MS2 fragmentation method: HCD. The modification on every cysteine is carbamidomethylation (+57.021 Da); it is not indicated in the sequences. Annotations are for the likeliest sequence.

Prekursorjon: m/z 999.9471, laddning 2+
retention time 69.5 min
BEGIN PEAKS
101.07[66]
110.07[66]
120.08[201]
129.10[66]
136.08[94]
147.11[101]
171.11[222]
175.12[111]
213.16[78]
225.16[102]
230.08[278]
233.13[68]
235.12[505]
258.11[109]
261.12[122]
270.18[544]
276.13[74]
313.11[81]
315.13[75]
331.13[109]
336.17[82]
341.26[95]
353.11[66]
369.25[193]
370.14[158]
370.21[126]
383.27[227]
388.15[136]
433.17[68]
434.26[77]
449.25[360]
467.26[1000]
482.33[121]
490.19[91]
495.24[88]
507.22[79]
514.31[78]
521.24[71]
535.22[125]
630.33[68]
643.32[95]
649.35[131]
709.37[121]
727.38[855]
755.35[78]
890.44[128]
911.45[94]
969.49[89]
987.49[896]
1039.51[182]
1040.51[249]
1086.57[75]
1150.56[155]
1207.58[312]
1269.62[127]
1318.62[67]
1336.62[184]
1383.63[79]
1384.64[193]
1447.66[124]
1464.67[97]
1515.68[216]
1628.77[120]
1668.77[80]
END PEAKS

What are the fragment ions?
101.07 = imm(Q), 110.07 = imm(H), 120.08 = imm(F), 136.08 = imm(Y), 230.08 = b2, 233.13 = internal YP-CO, 235.12 = internal PH, 258.11 = internal QE, 261.12 = internal YP, 276.13 = internal FQ, 313.11 = b3-H2O, 315.13 = internal QEG, 331.13 = b3, 336.17 = internal PHT, 370.14 = b4-H2O, 370.21 = y3, 388.15 = b4, 449.25 = y4-H2O, 467.26 = y4, 495.24 = internal PYPH, 507.22 = a5, 521.24 = internal YPYP, 535.22 = b5, 630.33 = y5, 709.37 = y6-H2O, 727.38 = y6, 755.35 = internal PYPYPH, 890.44 = y7, 969.49 = y8-H2O, 987.49 = y8, 1150.56 = y9, 1207.58 = y10, 1318.62 = y11-H2O, 1336.62 = y11, 1447.66 = y12-NH3, 1464.67 = y12, 1668.77 = y14

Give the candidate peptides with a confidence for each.
NDTGFQEGYPYPYPHTL
How sure: very high
Probable second peptide in the scan: VAVVLMDTQGAFDSQSTVK/2 at m/z 998.51, with 147.11 = y1, 171.11 = b2, 270.18 = b3, 369.25 = b4, 434.26 = y4, 482.33 = b5, 649.35 = y6, 911.45 = y8, 1039.51 = y10, 1383.63 = y13